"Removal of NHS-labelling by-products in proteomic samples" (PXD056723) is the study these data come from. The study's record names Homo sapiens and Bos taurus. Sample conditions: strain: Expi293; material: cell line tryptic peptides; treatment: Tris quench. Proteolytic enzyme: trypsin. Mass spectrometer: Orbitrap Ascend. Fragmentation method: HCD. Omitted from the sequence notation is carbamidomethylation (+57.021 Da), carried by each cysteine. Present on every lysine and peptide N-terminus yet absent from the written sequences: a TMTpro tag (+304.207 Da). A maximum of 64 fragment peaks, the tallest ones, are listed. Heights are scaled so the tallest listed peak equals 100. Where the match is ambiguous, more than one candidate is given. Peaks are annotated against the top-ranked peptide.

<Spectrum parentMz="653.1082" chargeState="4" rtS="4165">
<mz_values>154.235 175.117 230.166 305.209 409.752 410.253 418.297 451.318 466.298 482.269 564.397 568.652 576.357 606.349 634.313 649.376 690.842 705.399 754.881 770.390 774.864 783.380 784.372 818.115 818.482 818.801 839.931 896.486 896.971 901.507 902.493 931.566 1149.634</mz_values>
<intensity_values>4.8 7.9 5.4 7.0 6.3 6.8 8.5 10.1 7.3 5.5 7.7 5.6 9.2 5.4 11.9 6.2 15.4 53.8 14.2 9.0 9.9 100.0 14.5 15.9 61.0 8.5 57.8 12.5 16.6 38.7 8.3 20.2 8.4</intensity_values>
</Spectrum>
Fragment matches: 175.117 = y1 +R, 634.313 = y11^2+, 690.842 = y12^2+ +L, 754.881 = y13^2+ +Q, 783.380 = y14^2+ +G, 839.931 = y15^2+ +L, 896.486 = y16^2+ +L, 418.297 = b1 +L, 576.357 = b3 +SA, 705.399 = b4 +E, 818.482 = b5 +L, 931.566 = b6 +L, 774.864 = y14-NH3^2+, 305.209 = cleaved tag
ID: LSAELLLGQLNAEHAEADVRR [99%]
Formula: C106[13C]7H190N32[15N]2O36 | Precursor mass error: -8.4 ppm | From protein: TGF-beta-activated kinase 1 and MAP3K7-binding protein 1 (TAB1, Q15750) | Residues: 84-104 | Observed mass: 2608.404 Da | Order not fixed by the main ion series: S2-A3, N11-R20